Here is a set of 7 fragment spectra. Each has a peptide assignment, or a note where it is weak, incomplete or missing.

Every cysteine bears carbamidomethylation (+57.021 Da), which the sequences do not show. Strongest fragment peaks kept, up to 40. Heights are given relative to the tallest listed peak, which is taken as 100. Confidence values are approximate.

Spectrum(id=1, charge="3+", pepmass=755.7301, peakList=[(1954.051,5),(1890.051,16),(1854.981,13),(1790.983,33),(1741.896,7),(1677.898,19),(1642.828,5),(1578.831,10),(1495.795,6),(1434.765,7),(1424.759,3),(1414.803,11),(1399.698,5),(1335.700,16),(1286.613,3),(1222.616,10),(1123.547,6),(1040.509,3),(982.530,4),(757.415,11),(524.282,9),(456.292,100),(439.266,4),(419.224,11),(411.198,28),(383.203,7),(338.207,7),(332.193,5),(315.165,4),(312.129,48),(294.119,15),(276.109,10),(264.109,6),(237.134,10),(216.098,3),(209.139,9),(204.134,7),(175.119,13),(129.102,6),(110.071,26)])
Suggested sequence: SSHVIVM(ox)AATNRPNSIDPALR [fairly confident]
Molecular formula: C95H161N31O31S
Calculated mass: 2264.1695 Da
Precursor mass error: -0.5 ppm
Share of listed intensity explained: 79%
Precursor neutral mass: 2264.168 Da
Order taken from the database: S1-H3, A9-R12, P13-D17, P18-L20
Fragment ions:
Imm-H: 110.07
y1: 175.12
HV-CO internal: 209.14
TN internal: 216.10
HV internal: 237.13
b3-H2O: 294.12
b3: 312.13
NSI internal: 315.17
a4: 383.20
b4: 411.20
y4-NH3: 439.27
y4: 456.29
b5: 524.28
y9: 982.53
y12-H2O: 1335.70
y13: 1424.76
y14: 1495.80
y15-CH4SO: 1578.83
y15: 1642.83
y16-CH4SO: 1677.90
y16: 1741.90
y17-CH4SO: 1790.98
y17: 1854.98
y18-CH4SO: 1890.05
y18: 1954.05

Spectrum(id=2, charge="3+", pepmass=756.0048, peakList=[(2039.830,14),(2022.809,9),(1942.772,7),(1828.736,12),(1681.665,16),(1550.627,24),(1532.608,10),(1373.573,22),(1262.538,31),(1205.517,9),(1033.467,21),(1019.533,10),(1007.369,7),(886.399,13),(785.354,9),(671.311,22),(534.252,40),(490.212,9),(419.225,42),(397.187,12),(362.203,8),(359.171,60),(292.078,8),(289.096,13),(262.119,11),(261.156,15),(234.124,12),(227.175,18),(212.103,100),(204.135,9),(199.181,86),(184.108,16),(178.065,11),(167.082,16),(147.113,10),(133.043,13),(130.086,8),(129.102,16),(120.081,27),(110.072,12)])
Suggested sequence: IIPDFMCQGGDFTNHNGTGGK [fairly confident]
Molecular formula: C96H144N28O32S2
Calculated mass: 2264.9943 Da
Precursor mass error: -0.8 ppm
Share of listed intensity explained: 38%
Precursor neutral mass: 2264.993 Da
Order taken from the database: D4-N16
Fragment ions:
Imm-H: 110.07
Imm-F: 120.08
y1-H2O: 129.10
y1-NH3: 130.09
Imm-C(cam): 133.04
y1: 147.11
a2: 199.18
y2: 204.14
b2: 227.18
y3: 261.16
y4: 362.20
y5: 419.23
y15-NH3: 1532.61
y18: 1942.77
y19-NH3: 2022.81
y19: 2039.83

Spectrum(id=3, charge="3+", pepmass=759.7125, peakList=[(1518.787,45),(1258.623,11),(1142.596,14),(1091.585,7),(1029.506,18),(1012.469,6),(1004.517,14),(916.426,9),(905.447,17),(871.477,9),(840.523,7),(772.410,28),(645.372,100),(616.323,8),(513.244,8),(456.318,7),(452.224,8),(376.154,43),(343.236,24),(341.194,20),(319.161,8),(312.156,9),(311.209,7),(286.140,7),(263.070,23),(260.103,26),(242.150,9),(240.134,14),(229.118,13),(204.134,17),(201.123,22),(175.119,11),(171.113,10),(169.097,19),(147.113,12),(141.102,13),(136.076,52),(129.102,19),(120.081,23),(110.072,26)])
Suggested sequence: APAVGIDLGTTYSCVGVFQHGK [fairly confident]
Molecular formula: C101H157N27O31S
Calculated mass: 2276.1260 Da
Precursor mass error: -4.5 ppm
Share of listed intensity explained: 37%
Precursor neutral mass: 2276.116 Da
Order taken from the database: A1-P2, V4-C14, G16-V17, F18-Q19
Fragment ions:
Imm-H: 110.07
Imm-F: 120.08
y1-H2O: 129.10
Imm-Y: 136.08
a2: 141.10
y1: 147.11
b2: 169.10
y2: 204.13
b3: 240.13
GID internal: 286.14
y3: 341.19
y4-NH3: 452.22
y5: 616.32
y7: 772.41
y8: 871.48

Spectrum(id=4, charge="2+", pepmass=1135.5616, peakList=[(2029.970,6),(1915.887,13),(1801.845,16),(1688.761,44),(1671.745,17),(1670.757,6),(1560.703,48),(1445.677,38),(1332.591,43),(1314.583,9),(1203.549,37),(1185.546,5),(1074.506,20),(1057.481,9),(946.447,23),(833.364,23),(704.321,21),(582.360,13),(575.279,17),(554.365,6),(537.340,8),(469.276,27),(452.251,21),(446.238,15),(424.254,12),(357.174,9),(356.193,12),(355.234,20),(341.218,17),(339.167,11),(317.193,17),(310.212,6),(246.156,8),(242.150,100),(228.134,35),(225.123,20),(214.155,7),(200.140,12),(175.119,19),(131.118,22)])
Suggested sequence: LQLNIQDLEEQLEEEEAAR [confident]
Molecular formula: C95H156N26O38
Calculated mass: 2269.1074 Da
Precursor mass error: +0.6 ppm
Share of listed intensity explained: 92%
Precursor neutral mass: 2269.109 Da
Order taken from the database: L1-Q2
Fragment ions:
y1: 175.12
LN-CO internal: 200.14
a2: 214.16
b2-NH3: 225.12
LN internal: 228.13
b2: 242.15
y2: 246.16
y3: 317.19
LNI internal: 341.22
b3: 355.23
QLN internal: 356.19
IQD internal: 357.17
y4: 446.24
b4-NH3: 452.25
b4: 469.28
a5: 554.37
y5: 575.28
b5: 582.36
y6: 704.32
y7: 833.36
y8: 946.45
y9-NH3: 1057.48
y9: 1074.51
y10-H2O: 1185.55
y10: 1203.55
y11-H2O: 1314.58
y11: 1332.59
y12: 1445.68
y13: 1560.70
y14-H2O: 1670.76
y14-NH3: 1671.75
y14: 1688.76
y15: 1801.85
y16: 1915.89

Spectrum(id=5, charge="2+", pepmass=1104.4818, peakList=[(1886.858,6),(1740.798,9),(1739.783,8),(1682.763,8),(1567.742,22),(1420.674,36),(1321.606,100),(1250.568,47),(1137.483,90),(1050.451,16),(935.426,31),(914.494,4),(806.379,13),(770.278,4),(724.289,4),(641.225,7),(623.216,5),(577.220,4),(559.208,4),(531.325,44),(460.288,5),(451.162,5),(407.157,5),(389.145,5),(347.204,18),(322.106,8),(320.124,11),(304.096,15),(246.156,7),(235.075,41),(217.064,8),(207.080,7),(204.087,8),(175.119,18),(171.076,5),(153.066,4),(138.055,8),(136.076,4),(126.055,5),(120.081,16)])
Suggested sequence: M(ox)SSFGDFVAISDECDAITAR [confident]
Molecular formula: C92H142N24O35S2
Calculated mass: 2206.9511 Da
Precursor mass error: -0.9 ppm
Share of listed intensity explained: 93%
Precursor neutral mass: 2206.949 Da
Order taken from the database: M1-S2, C14-D15
Fragment ions:
Imm-F: 120.08
b2-CH4SO: 171.08
y1: 175.12
a2: 207.08
b2-H2O: 217.06
b2: 235.08
y2: 246.16
b3-H2O: 304.10
FGD internal: 320.12
b3: 322.11
y3: 347.20
SFGD internal: 407.16
b4-H2O: 451.16
y4: 460.29
y5: 531.33
b6-H2O: 623.22
b6: 641.23
b7-CH4SO: 724.29
b7-H2O: 770.28
y7: 806.38
y8: 935.43
y9: 1050.45
y10: 1137.48
y11: 1250.57
y12: 1321.61
y13: 1420.67
y14: 1567.74
y15: 1682.76
y16: 1739.78
y16 isotope: 1740.80
y17: 1886.86

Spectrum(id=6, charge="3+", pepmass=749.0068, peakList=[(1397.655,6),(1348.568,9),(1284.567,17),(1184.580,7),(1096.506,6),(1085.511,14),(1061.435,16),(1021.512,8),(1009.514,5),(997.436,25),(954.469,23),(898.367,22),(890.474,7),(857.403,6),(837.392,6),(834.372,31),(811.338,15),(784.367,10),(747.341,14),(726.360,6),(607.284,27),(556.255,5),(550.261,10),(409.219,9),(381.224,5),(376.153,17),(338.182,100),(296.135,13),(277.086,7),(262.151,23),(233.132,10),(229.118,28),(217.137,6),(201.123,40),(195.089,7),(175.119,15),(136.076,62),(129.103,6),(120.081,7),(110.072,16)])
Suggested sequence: VEM(ox)ITGHIGMVYSGM(ox)GPDYR [confident]
Molecular formula: C96H149N25O31S3
Calculated mass: 2244.0013 Da
Precursor mass error: -1.2 ppm
Share of listed intensity explained: 87%
Precursor neutral mass: 2243.999 Da
Order taken from the database: V1-E2, I4-H7, G14-M15, P17-D18
Fragment ions:
Imm-H: 110.07
Imm-Y: 136.08
y1: 175.12
GH internal: 195.09
a2: 201.12
b2: 229.12
EM(ox) internal: 277.09
TGH internal: 296.14
y2: 338.18
b3: 376.15
ITGH internal: 409.22
y4: 550.26
y5: 607.28
y7-CH4SO: 747.34
b7: 784.37
y7: 811.34
y8-CH4SO: 834.37
b9-CH4SO: 890.47
y8: 898.37
b9: 954.47
y9-CH4SO: 997.44
b10-CH4SO: 1021.51
y9: 1061.44
b10: 1085.51
y10-CH4SO: 1096.51
b11: 1184.58
y12-CH4SO: 1284.57
y12: 1348.57
y13-CH4SO: 1397.66

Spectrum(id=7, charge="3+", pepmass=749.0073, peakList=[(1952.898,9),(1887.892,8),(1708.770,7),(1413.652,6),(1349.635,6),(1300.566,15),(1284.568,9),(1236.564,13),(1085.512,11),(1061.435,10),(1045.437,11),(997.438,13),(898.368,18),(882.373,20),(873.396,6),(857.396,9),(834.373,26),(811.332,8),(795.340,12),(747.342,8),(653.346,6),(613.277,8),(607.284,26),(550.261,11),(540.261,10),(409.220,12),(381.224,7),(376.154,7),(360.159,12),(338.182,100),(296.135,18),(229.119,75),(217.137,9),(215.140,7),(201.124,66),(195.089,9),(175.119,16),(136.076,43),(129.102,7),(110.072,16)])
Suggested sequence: VEMITGHIGM(ox)VYSGM(ox)GPDYR [leaning]; VEM(ox)ITGHIGMVYSGM(ox)GPDYR [doubtful]
Precursor neutral mass: 2244.000 Da
Fragment ions (first sequence):
Imm-H: 110.07
Imm-Y: 136.08
y1: 175.12
GH internal: 195.09
a2: 201.12
IT internal: 215.14
b2: 229.12
TGH internal: 296.14
y2: 338.18
b3: 360.16
ITGH internal: 409.22
y4: 550.26
y5: 607.28
y7-CH4SO: 747.34
y8-CH4SO: 834.37
y8: 898.37
y9-CH4SO: 997.44
y9: 1061.44
b10: 1085.51
y12-CH4SO: 1300.57
y13-CH4SO: 1413.65
y16-CH4SO: 1708.77
y18-CH4SO: 1952.90

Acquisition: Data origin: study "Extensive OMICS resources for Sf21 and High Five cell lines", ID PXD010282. The study's record names Spodoptera frugiperda and Trichoplusia ni. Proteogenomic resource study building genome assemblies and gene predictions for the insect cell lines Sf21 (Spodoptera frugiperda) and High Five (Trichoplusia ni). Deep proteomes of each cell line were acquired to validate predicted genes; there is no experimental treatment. Proteolytic enzyme: trypsin. These are deconvoluted peaks, so an ion of higher charge, the precursor included, can appear at its 1+ m/z.